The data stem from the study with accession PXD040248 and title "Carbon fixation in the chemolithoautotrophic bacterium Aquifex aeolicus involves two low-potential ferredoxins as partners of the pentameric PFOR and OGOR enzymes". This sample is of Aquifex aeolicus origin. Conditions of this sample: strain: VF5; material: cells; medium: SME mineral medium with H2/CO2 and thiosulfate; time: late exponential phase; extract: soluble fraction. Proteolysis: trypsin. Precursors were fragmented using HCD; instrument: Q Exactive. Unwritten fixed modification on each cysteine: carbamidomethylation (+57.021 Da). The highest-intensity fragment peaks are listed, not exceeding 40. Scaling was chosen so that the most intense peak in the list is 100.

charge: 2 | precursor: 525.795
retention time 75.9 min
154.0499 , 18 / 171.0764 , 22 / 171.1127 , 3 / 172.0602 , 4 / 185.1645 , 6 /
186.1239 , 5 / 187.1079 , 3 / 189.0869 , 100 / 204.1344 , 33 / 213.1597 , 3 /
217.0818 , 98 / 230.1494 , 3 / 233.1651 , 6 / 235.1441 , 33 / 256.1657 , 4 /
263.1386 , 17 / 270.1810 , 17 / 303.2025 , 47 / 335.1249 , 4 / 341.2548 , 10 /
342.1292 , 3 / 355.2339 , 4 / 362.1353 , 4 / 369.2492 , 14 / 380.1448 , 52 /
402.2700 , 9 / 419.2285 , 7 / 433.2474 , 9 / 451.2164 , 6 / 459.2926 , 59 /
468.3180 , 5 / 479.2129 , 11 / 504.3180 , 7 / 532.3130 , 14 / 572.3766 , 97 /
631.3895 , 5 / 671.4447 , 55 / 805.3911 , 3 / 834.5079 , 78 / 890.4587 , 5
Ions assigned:
ion	m/z
internal-IG	171.11
internal-VI-28	185.16
y_2-18	186.12
y_2-17	187.11
a_2	189.09
y_2	204.13
internal-VI	213.16
b_2	217.08
y_5^2+	230.15
internal-YV-28	235.14
internal-GVV	256.17
internal-YV	263.14
internal-VIG	270.18
y_3	303.20
b_3-18	362.14
internal-VIGV	369.25
b_3	380.14
y_4	402.27
internal-YVIG	433.25
a_4	451.22
y_5	459.29
b_4	479.21
y_6	572.38
y_7	671.44
y_8	834.51
Proposed peptide: SEYVIGVVGK
Confidence: confident
Close rivals: none
Modified residues: none; Elemental formula: C48H79N11O15; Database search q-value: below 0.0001; Species: Aquifex aeolicus